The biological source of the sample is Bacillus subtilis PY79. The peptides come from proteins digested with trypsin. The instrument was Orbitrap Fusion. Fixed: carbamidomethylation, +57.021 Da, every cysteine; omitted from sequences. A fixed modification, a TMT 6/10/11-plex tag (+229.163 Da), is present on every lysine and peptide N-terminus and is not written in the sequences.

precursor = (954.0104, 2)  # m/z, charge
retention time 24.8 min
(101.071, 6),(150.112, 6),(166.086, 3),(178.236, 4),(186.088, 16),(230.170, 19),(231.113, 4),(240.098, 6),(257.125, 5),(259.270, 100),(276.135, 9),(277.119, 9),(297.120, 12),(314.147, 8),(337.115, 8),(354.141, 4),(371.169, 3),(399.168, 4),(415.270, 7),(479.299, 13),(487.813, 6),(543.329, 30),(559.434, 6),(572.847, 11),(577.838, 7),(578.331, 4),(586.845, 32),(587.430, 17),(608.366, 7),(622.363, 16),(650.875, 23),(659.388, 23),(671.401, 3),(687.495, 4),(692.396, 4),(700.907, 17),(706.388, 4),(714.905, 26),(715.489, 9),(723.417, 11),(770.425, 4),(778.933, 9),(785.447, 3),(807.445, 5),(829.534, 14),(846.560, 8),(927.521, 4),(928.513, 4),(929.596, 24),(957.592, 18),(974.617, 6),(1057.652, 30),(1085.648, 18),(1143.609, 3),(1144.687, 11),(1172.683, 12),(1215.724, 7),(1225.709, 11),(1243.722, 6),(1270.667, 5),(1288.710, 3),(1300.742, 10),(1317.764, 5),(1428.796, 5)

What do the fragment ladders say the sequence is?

The neutral mass of the precursor (m/z 954.0104, 2+) is 1906.006 Da.

The b-ion series, read from the N-terminus, with a start of 1.007 (one proton):
b1 587.430: +586.423 = K(+229.16) with the terminal +229.16
b2 715.489: +128.059 = Q
b3 829.534: +114.045 = N
b4 957.592: +128.058 = Q
b5 1085.648: +128.056 = Q
b6 1172.683: +87.035 = S
b7 1243.722: +71.039 = A
b8 1300.742: +57.020 = G
b9 1428.796: +128.054 = Q
Taking water and the last b ion from MH+ leaves 460.21 = an unread stretch

These steps get as far as KQNQQSAGQ<gap 460.21>, leaving the gaps open.

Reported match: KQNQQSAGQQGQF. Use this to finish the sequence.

- QGQF: calculated 460.207, observed 460.21
Whole peptide: calculated 1906.006 Da, measured 1906.006.

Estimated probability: 99%
Peak annotations: 586.85 b6²⁺, 1057.65 a5, 714.91 b9²⁺, 929.60 a4, 650.88 b8²⁺, 230.17 whole tag, 957.59 b4, 1085.65 b5, 587.43 b1, 622.36 b7²⁺, 829.53 b3, 1172.68 b6, 1144.69 a6, 1225.71 b7-H2O, 1300.74 b8, 715.49 b2, 778.93 b10²⁺, 277.12 y2-NH3, 276.14 y2-H2O, 314.15 int(GQQ), 1215.72 a7, 577.84 b6-H2O²⁺, 101.07 imm(Q), 559.43 a1, 1243.72 b7, 1428.80 b9, 257.13 int(AGQ), 807.45 b11²⁺, 687.50 a2, 706.39 b9-NH3²⁺, 770.43 b10-NH3²⁺, 578.33 b6-NH3²⁺, 166.09 y1, 371.17 int(QNQ)